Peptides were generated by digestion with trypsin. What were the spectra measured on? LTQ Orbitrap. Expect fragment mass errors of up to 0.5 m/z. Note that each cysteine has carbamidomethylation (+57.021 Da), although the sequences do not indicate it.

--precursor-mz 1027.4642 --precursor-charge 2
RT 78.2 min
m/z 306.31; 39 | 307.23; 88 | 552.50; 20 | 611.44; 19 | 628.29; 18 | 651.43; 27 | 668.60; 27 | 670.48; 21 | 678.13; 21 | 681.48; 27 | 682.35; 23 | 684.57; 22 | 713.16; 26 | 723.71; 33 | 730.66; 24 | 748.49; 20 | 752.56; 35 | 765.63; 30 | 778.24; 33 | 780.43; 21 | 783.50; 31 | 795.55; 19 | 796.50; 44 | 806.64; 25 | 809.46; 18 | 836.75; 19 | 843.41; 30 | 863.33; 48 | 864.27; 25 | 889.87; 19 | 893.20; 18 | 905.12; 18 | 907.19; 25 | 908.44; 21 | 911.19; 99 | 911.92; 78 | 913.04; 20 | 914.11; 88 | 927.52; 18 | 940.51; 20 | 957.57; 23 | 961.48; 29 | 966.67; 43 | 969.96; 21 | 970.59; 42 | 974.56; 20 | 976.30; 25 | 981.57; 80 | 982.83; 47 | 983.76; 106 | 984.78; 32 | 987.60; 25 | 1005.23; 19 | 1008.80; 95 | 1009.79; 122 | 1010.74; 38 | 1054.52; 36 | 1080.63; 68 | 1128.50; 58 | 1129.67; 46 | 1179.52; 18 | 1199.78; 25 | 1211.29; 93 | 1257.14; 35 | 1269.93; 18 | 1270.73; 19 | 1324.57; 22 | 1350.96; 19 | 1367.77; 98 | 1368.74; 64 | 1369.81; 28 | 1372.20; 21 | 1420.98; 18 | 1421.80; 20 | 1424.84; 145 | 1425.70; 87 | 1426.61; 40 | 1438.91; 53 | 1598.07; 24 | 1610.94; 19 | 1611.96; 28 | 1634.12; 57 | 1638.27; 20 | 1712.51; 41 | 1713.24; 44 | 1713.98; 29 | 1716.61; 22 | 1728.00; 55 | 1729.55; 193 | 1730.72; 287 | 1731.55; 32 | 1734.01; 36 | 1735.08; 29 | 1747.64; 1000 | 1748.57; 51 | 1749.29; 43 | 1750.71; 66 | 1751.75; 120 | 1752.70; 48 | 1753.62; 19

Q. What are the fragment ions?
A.
y3 +PGK(+6.02): 307.23
y6 +CAI: 651.43
y7 +E: 780.43
y8 +W: 966.67
y9 +N: 1080.63
y10 +M: 1211.29
y11 +L: 1324.57
y15: 1728.00
y17^2+ +PD: 970.59
b8: 843.41
b9 +M: 974.56
b15: 1747.64
y12-17: 1421.80
b9-17: 957.57
b15-18: 1729.55
b15-17: 1730.72
b15-17 isotope: 1731.55
b15 isotope: 1748.57

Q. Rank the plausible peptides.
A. NPDGTMNLMNWECAIPGK(+6.02)
Chance of being right: 99%

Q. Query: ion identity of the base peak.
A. The ion b15 accounts for m/z 1747.64: the first 15 residues (NPDGTMNLMNWECAI), charge 1+.